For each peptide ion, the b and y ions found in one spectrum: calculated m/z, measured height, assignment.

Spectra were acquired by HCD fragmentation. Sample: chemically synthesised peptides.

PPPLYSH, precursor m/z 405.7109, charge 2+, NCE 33
156.077:100 y1
195.113:3 b2
243.109:14 y2
308.658:12 y5^2
357.184:17 y6^2
405.250:2 b4
406.172:10 y3
519.256:5 y4
616.309:20 y5
713.362:10 y6

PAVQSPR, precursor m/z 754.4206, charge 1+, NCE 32
169.097:53 b2
175.119:26 y1
268.166:45 b3
272.172:74 y2
359.204:28 y3
396.224:60 b4
483.256:100 b5
580.309:28 b6

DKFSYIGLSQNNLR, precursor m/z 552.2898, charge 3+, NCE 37
175.119:32 y1
244.129:9 b2
288.203:10 y2
322.677:2 y5^2
366.193:3 y6^2
391.198:8 b3
402.246:26 y3
406.203:1 b7^2
478.230:8 b4
516.289:63 y4
627.312:25 b11^2
641.293:26 b5
644.347:34 y5
706.370:3 y12^2
731.379:100 y6
754.377:4 b6
811.398:22 b7
844.464:9 y7
901.485:38 y8
924.483:3 b8
1014.569:1 y9

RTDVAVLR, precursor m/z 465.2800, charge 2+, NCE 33
175.119:100 y1
258.156:4 b2
272.148:3 b5^2
288.203:4 y2
373.183:53 b3
387.271:3 y3
458.309:15 y4
472.251:14 b4
543.289:43 b5
557.377:68 y5
642.357:77 b6
672.404:21 y6
755.441:41 b7
773.452:43 y7

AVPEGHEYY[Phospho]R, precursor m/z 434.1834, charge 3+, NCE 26
171.113:12 b2
175.119:5 y1
424.160:5 y5^2
452.671:14 y6^2
517.192:11 y7^2
565.719:100 y8^2
581.212:4 y3
710.255:5 y4
847.313:3 y5
904.335:7 y6
1033.377:2 y7

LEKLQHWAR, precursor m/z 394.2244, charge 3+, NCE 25
175.119:7 y1
243.134:14 b2
246.156:11 y2
285.151:9 y4^2
349.180:2 y5^2
371.229:5 b3
375.219:3 b6^2
405.722:16 y6^2
432.235:34 y3
469.770:100 y7^2
484.313:2 b4
534.291:81 y8^2
569.294:26 y4
612.372:1 b5
697.353:20 y5
749.430:2 b6
810.437:16 y6

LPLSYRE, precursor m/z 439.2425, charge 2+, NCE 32
211.144:19 b2
304.162:1 y2
382.701:63 y6^2
467.225:6 y3
554.257:97 y4
667.341:100 y5
764.394:53 y6

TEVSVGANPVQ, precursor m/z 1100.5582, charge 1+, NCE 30
147.076:26 y1
231.098:17 b2
246.145:15 y2
330.166:12 b3
343.198:100 y3
417.198:13 b4
457.241:28 y4
516.266:6 b5
528.278:9 y5
573.288:5 b6
644.325:6 b7
684.367:8 y7
758.368:10 b8

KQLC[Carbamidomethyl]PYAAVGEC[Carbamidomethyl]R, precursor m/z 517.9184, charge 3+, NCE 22
261.110:2 y4^2
310.645:18 y5^2
314.168:4 b5^2
335.150:5 y2
346.163:8 y6^2
370.245:2 b3
395.699:9 b6^2
431.218:22 b7^2
464.192:9 y3
466.737:40 b8^2
511.740:4 y9^2
516.271:12 b9^2
521.214:100 y4
530.276:15 b4
544.781:2 b10^2
591.755:1 y10^2
620.282:33 y5
627.328:3 b5
691.319:29 y6
762.356:15 y7
790.392:10 b6
861.429:14 b7
932.466:31 b8